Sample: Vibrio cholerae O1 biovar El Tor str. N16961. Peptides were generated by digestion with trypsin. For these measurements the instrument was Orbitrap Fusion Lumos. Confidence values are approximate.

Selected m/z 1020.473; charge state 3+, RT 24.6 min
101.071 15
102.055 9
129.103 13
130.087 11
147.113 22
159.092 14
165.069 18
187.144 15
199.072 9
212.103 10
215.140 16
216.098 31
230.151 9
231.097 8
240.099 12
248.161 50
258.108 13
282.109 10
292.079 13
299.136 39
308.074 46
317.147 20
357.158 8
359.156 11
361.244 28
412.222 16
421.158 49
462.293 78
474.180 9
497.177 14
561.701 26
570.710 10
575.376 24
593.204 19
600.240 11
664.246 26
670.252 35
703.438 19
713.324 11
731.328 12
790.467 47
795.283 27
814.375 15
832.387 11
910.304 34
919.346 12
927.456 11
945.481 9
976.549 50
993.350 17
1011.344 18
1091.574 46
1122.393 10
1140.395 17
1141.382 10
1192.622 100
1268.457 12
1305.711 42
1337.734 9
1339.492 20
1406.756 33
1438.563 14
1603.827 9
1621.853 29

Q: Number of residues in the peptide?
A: The peptide has 27 residues.

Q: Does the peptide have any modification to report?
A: Yes (oxidation on M1 and carbamidomethylation on C2).

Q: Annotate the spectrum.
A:
147.113	y1
248.161	y2
361.244	y3
462.293	y4
575.376	y5
703.438	y6
790.467	y7
976.549	y8
1091.574	y9
1192.622	y10
1305.711	y11
1406.756	y12
1621.853	y14
308.074	b2
421.158	b3
593.204	b5
664.246	b6
795.283	b7
910.304	b8
1140.395	b10
1268.457	b11
1339.492	b12
1438.563	b13
129.103	y1-18
130.087	y1-17
230.151	y2-18
1603.827	y14-18
357.158	b3-64
993.350	b9-18
1122.393	b10-18
187.144	internal TL-28
215.140	internal TL
216.098	internal SQ
231.097	internal TE
240.099	internal EQ-18
258.108	internal EQ
299.136	internal SQT-18
317.147	internal SQT
359.156	internal TEQ
474.180	internal DTEQ
101.071	Imm-Q
102.055	Imm-E
159.092	Imm-W

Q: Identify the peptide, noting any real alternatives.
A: M[+15.9949]C[+57.0215]IGDAMDTEQAVSQTLTDWSQITLTK (0.99)

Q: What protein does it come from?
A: Heat shock protein HslJ (VC_1663, Q9KRH9), residues 100 to 126.